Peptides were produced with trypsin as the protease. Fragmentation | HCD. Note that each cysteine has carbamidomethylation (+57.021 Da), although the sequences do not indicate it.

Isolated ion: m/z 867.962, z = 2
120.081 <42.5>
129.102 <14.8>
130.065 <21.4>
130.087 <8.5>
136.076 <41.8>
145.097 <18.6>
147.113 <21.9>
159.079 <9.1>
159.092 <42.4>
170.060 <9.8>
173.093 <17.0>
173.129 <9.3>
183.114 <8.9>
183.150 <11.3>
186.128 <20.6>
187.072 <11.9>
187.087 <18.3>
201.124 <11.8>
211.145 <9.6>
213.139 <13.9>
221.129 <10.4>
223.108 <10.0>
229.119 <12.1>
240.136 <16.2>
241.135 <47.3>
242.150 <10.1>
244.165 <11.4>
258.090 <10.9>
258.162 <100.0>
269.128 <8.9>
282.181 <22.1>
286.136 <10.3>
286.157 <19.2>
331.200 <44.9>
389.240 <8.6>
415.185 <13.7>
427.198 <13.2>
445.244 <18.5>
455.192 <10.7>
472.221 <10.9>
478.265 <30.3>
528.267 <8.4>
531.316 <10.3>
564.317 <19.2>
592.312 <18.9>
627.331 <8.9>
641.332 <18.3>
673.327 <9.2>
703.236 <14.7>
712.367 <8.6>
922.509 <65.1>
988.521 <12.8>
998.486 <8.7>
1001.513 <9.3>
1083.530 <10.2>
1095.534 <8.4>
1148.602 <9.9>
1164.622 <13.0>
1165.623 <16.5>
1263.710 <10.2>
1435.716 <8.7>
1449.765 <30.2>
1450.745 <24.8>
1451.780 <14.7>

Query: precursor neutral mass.
1733.909 Da [(m/z − 1.00728) × 2].

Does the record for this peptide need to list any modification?
The answer is no.

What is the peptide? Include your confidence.
WVGEVEIPLAYFPSK
Confidence: almost certain, 99%

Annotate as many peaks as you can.
imm(F) = 120.081, y1-H2O = 129.102, y1-NH3 = 130.087, imm(Y) = 136.076, y1 = 147.113, imm(W) = 159.092, internal IP-CO = 183.150, internal GE = 187.072, internal EV-CO = 201.124, internal IP = 211.145, internal EV = 229.119, a2 = 258.162, internal PLA = 282.181, b2 = 286.157, y3 = 331.200, internal GEVE = 415.185, internal PLAY = 445.244, b4 = 472.221, y4 = 478.265, internal PLAYF = 592.312, y5 = 641.332, y6 = 712.367, y8 = 922.509, y10 = 1164.622, y10 M+1 = 1165.623, y11 = 1263.710, y13 = 1449.765

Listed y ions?
y1, y3, y4, y5, y6, y8, y10, y11 and y13.

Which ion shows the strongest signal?
Ion: a2. m/z: 258.162. Corresponds to the first 2 residues (WV), charge 1+, minus CO.

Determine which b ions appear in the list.
b2 and b4.